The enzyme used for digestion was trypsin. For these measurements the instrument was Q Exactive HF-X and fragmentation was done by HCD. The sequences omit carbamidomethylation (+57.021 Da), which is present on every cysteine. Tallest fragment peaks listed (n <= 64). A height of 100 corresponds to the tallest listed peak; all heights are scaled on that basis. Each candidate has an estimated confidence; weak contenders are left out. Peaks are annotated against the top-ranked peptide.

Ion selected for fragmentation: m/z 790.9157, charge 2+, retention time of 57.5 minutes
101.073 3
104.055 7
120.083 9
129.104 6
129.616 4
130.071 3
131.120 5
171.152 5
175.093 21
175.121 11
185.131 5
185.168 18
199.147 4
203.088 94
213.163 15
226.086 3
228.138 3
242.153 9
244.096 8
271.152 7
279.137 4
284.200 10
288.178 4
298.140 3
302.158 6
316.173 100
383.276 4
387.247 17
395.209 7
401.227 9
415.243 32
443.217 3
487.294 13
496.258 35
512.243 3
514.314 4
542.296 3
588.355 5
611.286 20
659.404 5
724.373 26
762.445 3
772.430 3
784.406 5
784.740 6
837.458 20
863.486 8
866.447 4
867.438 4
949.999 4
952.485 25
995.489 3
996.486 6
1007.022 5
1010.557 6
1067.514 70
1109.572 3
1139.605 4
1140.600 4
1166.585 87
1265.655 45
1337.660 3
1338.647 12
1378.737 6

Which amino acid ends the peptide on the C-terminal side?
R = arginine.

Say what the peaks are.
175.121 -> y1 +R; 395.209 -> y3 +GY; 496.258 -> y4 +T; 611.286 -> y5 +D; 724.373 -> y6 +I; 837.458 -> y7 +I; 952.485 -> y8 +D; 1067.514 -> y9 +D; 1166.585 -> y10 +V; 1265.655 -> y11 +V; 1378.737 -> y12 +I; 203.088 -> b2 +MA; 316.173 -> b3 +I; 415.243 -> b4 +V; 514.314 -> b5 +V; 175.093 -> a2; 288.178 -> a3; 387.247 -> a4; 171.152 -> internal-VV-CO; 185.131 -> internal-AI; 185.168 -> internal-IV-CO; 199.147 -> internal-VV; 213.163 -> internal-IV; 284.200 -> internal-AIV; 443.217 -> internal-VDDI; 104.055 -> immonium M

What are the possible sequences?
MAIVVDDIIDTGYR [99%]
Probable co-eluting peptide: QDINSSELVDKEFGFASNLVR, charge 3, m/z 790.08; its peaks: 244.096 -> b2; 588.355 -> y5; 863.486 -> y8; 1010.557 -> y9; 1139.605 -> y10